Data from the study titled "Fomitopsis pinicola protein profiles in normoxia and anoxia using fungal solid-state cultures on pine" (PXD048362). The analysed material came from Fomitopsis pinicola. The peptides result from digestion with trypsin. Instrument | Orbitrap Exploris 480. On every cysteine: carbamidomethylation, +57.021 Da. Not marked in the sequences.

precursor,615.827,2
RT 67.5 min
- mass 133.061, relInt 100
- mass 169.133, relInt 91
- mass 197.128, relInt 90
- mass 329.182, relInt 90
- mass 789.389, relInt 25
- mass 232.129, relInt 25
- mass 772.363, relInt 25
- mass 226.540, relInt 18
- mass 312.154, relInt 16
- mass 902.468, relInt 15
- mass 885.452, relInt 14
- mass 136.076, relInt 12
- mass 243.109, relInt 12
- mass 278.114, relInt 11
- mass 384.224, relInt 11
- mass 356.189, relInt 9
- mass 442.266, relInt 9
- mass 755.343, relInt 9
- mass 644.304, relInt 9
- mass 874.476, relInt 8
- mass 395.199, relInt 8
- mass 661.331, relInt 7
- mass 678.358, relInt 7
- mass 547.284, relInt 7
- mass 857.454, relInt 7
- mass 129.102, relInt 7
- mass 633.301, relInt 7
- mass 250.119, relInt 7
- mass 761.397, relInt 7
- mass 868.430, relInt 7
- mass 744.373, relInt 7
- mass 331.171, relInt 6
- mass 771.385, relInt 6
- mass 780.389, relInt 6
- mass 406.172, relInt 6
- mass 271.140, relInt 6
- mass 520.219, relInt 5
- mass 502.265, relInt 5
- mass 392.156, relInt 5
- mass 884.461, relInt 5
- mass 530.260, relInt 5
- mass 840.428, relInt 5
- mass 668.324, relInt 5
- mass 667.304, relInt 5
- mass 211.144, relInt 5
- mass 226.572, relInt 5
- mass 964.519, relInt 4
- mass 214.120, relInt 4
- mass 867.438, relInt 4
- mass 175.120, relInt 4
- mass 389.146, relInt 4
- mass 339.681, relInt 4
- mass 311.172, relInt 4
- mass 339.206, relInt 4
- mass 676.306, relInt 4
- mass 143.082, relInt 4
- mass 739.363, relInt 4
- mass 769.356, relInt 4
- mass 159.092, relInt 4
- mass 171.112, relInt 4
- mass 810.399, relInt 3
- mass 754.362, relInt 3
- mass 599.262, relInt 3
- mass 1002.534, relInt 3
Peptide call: LGVNYNQLPVN (secure)
PTMs: none; Molecular formula: C55H87N15O17; Calculated monoisotopic mass: 1229.6404 Da; Protein: Catalase (FOMPIDRAFT_1147363, S8E811); Observed mass: 1229.639 Da; Stretches of unproven order: L1-G2, V3-N4
Peaks accounted for:
- y1+, 133.061
- Y immonium, 136.076
- internal PV-CO, 169.133
- b2+, 171.112
- internal PV, 197.128
- internal LP, 211.144
- y2-H2O+, 214.120
- y2+, 232.129
- internal NQ, 243.109
- internal NY-CO, 250.119
- internal GVN, 271.140
- internal NY, 278.114
- y3-H2O+, 311.172
- y3-NH3+, 312.154
- y3+, 329.182
- b4+, 384.224
- internal NYN, 392.156
- internal YNQ, 406.172
- y4+, 442.266
- b5-NH3+, 530.260
- b5+, 547.284
- b6-NH3+, 644.304
- b6+, 661.331
- a7+, 761.397
- b7-H2O+, 771.385
- b7-NH3+, 772.363
- b7+, 789.389
- a8+, 874.476
- b8-H2O+, 884.461
- b8-NH3+, 885.452
- b8+, 902.468